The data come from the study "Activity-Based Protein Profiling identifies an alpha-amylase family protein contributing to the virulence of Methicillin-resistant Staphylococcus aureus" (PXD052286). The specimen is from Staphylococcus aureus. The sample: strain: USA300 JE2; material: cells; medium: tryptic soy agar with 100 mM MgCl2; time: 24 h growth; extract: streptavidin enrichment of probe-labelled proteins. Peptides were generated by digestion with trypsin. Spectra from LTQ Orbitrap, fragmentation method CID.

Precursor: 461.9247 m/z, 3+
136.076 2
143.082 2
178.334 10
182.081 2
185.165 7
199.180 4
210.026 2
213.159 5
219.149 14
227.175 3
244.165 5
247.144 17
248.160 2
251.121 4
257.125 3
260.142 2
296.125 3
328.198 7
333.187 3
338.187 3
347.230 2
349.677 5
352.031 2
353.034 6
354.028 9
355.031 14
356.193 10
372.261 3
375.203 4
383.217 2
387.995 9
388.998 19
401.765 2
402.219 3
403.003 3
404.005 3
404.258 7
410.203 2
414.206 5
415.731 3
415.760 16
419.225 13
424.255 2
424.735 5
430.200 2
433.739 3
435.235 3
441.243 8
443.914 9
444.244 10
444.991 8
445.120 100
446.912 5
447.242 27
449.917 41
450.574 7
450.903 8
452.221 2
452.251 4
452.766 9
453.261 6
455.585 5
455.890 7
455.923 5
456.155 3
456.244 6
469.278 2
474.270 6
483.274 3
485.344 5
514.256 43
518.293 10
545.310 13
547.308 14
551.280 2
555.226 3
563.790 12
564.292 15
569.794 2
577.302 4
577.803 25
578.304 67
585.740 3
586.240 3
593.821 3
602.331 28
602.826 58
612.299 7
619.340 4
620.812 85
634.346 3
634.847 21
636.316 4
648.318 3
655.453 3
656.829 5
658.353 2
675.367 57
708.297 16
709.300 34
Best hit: QLHALTTTVGQSK, probability 85%
Precursor error: +0.4 ppm
Backbone bonds with an ion: 3 of 12
Measured neutral mass: 1382.752 Da
Order taken from the database: Q1-T7, G10-K13
Fragment ions:
419.225: y4+
518.293: y5+
474.270: b9-H2O++
456.244: parent-NH3+++
424.735: b8-H2O++
455.923: parent-H2O+++
619.340: y6+
483.274: b9++
433.739: b8++
402.219: y8-H2O++
383.217: b7++